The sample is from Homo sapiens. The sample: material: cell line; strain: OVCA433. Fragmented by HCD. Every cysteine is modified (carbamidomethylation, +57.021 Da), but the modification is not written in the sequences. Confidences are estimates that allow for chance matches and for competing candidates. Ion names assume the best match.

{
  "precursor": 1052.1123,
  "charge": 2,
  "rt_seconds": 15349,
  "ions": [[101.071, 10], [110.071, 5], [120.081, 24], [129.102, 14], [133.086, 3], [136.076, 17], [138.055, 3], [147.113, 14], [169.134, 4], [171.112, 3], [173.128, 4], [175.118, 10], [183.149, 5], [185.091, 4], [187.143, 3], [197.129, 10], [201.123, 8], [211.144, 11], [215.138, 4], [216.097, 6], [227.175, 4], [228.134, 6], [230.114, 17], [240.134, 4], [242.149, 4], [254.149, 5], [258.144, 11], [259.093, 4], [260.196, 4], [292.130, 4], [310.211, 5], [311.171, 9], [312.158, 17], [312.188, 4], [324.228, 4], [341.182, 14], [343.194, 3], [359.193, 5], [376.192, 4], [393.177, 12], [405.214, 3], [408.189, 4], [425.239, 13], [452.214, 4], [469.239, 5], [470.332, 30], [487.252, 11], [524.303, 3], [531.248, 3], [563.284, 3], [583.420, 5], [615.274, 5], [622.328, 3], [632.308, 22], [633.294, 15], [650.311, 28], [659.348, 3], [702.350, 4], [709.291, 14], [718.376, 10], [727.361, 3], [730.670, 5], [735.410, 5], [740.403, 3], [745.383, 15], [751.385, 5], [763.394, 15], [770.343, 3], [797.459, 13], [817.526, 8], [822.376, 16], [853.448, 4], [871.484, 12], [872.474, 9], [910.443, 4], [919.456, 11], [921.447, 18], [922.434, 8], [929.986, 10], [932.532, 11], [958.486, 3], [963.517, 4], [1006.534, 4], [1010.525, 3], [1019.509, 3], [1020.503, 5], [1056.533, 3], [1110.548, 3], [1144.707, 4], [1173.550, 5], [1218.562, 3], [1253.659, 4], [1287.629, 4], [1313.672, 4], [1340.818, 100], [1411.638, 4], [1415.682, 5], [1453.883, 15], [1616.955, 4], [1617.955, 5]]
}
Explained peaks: 101.071 = immonium Q, 120.081 = immonium F, 129.102 = y1-H2O, 136.076 = immonium Y, 147.113 = y1, 169.134 = int PV-CO, 171.112 = int GL, 183.149 = int IP-CO, 187.143 = int LT-CO, 197.129 = int PV, 211.144 = int IP, 215.138 = int LT, 227.175 = int LL, 230.114 = int TQ, 240.134 = b3-H2O, 258.144 = b3, 260.196 = y2, 292.130 = int QY, 310.211 = int IPV, 324.228 = int LPL, 341.182 = b4-H2O, 359.193 = b4, 393.177 = int TQY, 405.214 = int QYI, 469.239 = b5-H2O, 470.332 = y4, 487.252 = b5, 524.303 = int PVLVD, 583.420 = y5, 632.308 = b6-H2O, 633.294 = b6-NH3, 650.311 = b6, 745.383 = b7-H2O, 763.394 = b7, 817.526 = y7, 932.532 = y8, 1144.707 = y10, 1340.818 = y12, 1453.883 = y13, 1616.955 = y14, 1617.955 = y14 M+1
Candidates, best first: {"SGLTQYIPVLVDSFLPLLK": "99%"}
Elemental formula: C101H163N21O27
Precursor error: +3.5 ppm
Matched intensity: 59%
Bonds covered: 12 of 18
From protein: Stalled ribosome sensor GCN1 (GCN1, Q92616)
Position in protein: 871-889
Species: Homo sapiens
Neutral mass: 2102.210 Da
Residues the ladder does not order: S1-L3, P8-V9, L10-V11, S13-F14, P16-L17